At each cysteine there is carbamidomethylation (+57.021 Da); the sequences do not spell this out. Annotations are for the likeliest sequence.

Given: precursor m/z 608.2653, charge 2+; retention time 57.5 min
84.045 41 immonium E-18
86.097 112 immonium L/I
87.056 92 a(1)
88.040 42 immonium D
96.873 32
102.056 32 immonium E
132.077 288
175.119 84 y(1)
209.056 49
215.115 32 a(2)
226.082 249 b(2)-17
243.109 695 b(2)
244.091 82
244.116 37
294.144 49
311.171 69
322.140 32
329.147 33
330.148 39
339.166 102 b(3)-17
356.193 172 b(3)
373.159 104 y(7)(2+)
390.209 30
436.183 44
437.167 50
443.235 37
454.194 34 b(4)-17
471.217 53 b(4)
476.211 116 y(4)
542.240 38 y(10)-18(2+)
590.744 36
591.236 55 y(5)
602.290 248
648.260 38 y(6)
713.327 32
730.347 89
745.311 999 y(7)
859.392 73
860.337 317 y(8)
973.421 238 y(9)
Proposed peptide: NQIDPGDGEDR 99%
Modifications: none; Theoretical neutral mass: 1214.5164 Da; Bonds covered: 7 of 10; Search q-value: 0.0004; Neutral mass: 1214.516 Da; Order not shown by the fragments: N1-Q2, G8-D10

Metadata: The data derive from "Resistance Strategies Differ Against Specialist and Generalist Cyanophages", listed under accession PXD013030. Recorded for this sample: organism: Synechococcus; treatment: cyanophage infection. Digestion of the proteins employed trypsin. Spectra were acquired by HCD fragmentation; the instrument was Q Exactive.